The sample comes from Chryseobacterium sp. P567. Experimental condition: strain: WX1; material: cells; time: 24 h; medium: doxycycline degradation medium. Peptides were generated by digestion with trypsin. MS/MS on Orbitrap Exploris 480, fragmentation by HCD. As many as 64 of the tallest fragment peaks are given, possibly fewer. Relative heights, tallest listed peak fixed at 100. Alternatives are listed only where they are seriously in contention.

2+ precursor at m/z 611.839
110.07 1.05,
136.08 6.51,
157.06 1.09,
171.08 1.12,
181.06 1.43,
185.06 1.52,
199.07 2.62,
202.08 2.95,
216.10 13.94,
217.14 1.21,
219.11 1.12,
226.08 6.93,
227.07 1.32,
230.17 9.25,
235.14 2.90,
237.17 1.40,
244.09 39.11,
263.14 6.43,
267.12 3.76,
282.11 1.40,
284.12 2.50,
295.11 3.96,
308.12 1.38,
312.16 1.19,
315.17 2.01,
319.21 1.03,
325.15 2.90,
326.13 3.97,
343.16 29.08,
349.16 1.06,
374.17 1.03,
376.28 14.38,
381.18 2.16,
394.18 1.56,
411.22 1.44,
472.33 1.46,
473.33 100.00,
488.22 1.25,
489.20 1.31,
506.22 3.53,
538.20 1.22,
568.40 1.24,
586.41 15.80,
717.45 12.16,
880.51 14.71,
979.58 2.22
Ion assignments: 376.28 is y1, 473.33 is y2, 586.41 is y3, 717.45 is y4, 880.51 is y5, 979.58 is y6, 244.09 is b2, 343.16 is b3, 506.22 is b4, 568.40 is y3-H2O, 226.08 is b2-H2O, 227.07 is b2-NH3, 325.15 is b3-H2O, 326.13 is b3-NH3, 488.22 is b4-H2O, 489.20 is b4-NH3, 216.10 is a2, 315.17 is a3, 235.14 is VY-CO internal, 263.14 is VY internal, 267.12 is YM-CO internal, 295.11 is YM internal, 394.18 is VYM internal, 136.08 is imm Y, 230.17 is intact tag
ID: NEVYMLPK[+229.1629], probability 99%
Formula: C53[13C]4H92N11[15N]O15S
Explained intensity: 91%
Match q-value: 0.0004
Precursor neutral mass: 1221.663 Da
Residues the ladder does not order: N1-E2